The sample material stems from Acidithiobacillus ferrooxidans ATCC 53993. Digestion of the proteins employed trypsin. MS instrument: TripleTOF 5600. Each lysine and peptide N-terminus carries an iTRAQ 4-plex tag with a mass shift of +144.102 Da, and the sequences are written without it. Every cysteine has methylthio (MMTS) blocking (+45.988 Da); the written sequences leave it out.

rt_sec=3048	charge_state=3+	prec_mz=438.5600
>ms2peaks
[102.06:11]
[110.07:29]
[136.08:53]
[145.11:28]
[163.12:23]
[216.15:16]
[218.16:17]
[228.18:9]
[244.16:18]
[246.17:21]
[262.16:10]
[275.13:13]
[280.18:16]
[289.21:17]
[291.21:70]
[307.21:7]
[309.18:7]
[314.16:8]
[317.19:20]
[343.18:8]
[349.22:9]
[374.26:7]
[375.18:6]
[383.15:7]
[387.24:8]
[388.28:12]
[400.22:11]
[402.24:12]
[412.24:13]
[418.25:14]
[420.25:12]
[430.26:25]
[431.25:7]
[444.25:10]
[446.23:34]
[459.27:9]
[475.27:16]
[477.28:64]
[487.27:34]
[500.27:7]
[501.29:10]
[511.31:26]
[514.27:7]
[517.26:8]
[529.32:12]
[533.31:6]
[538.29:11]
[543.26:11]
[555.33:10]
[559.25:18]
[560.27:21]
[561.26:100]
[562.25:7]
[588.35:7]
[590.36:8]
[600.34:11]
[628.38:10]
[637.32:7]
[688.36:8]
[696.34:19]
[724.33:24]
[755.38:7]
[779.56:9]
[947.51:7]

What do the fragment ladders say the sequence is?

Precursor m/z 438.5600 at 3+ works out to 1312.658 Da neutral mass.

y series (read from the C-terminus; start 19.018, water plus a proton):
y1 291.21: +272.19 = K(+144.10)
y2 420.25: +129.04 = E
y3 477.28: +57.03 = G
y4 590.36: +113.08 = L/I
Delta (MH+ - last y): 723.31 = unidentified residues

b series from the N-terminal end, starting value H+ (1.007):
b2 317.19: +316.18 = a gap that could be A + T, after taking off the terminal +144.10
b3 446.23: +129.04 = E
b4 561.26: +115.03 = D
b5 724.33: +163.07 = Y

That gives (316.18 Da)EDYLGEK; these steps do not settle the rest. Each L may be isoleucine.

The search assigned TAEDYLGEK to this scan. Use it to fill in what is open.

Gap 316.18 -> [iTRAQ4plex]-TA (316.187)
The peptide's calculated mass is 1312.675 Da.

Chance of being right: 99%
Labelled peaks:
  291.21 y1
  420.25 y2
  477.28 y3
  590.36 y4
  317.19 b2
  446.23 b3
  561.26 b4
  724.33 b5
  402.24 y2-H2O
  459.27 y3-H2O
  218.16 a1
  136.08 immonium Y
  145.11 tag ion